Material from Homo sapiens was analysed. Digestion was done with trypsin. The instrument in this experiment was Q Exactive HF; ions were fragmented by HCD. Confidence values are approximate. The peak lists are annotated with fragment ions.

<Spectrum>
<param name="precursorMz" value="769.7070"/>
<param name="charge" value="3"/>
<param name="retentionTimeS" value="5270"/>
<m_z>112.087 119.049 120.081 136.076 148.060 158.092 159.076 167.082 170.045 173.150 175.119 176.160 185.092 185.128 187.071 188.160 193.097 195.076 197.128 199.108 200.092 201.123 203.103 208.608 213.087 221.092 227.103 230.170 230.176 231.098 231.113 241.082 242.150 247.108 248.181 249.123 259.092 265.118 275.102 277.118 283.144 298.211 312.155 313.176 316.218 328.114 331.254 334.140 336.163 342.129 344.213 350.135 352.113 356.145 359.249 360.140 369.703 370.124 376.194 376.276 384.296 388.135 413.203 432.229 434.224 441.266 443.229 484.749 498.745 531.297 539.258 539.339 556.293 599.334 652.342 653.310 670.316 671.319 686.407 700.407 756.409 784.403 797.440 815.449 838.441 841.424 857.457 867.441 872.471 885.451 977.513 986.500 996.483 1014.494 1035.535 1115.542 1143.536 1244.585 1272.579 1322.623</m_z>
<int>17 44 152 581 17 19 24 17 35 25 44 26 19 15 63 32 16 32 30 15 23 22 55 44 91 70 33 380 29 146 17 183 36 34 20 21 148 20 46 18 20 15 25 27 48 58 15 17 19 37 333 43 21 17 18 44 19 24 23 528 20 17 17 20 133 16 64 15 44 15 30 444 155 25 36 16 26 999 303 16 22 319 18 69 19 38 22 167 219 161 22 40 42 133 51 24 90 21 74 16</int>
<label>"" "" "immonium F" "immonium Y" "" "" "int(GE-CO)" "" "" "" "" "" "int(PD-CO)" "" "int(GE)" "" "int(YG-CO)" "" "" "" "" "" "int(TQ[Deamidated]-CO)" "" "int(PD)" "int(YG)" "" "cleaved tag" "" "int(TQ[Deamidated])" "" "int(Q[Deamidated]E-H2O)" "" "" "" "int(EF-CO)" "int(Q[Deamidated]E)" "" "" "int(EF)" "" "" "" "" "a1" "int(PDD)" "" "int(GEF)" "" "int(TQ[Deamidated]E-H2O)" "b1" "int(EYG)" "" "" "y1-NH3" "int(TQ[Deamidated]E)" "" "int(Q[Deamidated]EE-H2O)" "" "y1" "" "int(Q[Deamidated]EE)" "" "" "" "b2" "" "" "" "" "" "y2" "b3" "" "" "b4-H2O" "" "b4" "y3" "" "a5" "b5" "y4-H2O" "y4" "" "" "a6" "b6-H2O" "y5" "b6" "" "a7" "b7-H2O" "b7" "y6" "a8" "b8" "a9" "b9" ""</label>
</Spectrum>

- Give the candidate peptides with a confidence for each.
  [TMT6plex]-NPDDITQ[Deamidated]EEYGEFYK[TMT6plex] (confidence 0.99)

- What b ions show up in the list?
  b1, b2, b3, b4, b5, b6, b7, b8 and b9.

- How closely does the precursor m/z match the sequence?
  By calculation the m/z is 769.7071, which means an error of -0.2 ppm.

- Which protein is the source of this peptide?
  Heat shock protein HSP 90-beta (HSP90AB1, P08238), residues 292 to 306.

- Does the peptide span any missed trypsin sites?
  No missed sites.